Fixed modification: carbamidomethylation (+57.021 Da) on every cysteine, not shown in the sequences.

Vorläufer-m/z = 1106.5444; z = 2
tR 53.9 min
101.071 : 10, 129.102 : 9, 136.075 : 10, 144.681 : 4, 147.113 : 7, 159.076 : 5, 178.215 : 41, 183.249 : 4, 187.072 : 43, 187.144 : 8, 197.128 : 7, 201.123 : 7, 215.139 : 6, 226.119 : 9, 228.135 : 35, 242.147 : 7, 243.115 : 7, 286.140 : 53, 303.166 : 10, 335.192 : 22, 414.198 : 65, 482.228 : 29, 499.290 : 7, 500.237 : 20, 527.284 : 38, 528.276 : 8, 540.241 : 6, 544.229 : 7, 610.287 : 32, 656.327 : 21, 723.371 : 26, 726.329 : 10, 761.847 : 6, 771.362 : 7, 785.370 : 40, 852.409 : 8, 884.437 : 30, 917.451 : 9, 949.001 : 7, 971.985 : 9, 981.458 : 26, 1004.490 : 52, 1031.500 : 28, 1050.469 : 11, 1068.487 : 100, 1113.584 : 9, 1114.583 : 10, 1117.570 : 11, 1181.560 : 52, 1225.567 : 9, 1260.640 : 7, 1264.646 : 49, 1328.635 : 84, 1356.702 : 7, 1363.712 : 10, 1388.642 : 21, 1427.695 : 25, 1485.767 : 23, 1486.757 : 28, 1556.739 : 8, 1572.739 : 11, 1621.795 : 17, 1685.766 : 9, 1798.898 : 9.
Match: DAVQIEEVFISEEIQM(ox)STK (0.99)
Mass error: +5.7 ppm | Share of listed intensity explained: 77% | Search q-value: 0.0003 | Neutral mass: 2211.074 Da | Residues whose order the peaks leave open: D1-A2, S17-T18
What each peak is:
147.113 y1
335.192 y3
482.228 y4
610.287 y5
723.371 y6
852.409 y7
981.458 y8
1068.487 y9
1181.560 y10
1328.635 y11
1427.695 y12
1556.739 y13
1798.898 y15
187.072 b2
286.140 b3
414.198 b4
527.284 b5
656.327 b6
785.370 b7
884.437 b8
1031.500 b9
129.102 y1-H2O
917.451 y8-CH4SO
1050.469 y9-H2O
1117.570 y10-CH4SO
1264.646 y11-CH4SO
1363.712 y12-CH4SO
1621.795 y14-CH4SO
1004.490 y17-H2O^2
159.076 a2
499.290 a5
201.123 internal-IS
228.135 internal-VQ
242.147 internal-QI
500.237 internal-QIEE
101.071 Q immonium

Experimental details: MS/MS on Orbitrap Fusion ETD, fragmentation by HCD. Material: synthetic peptides.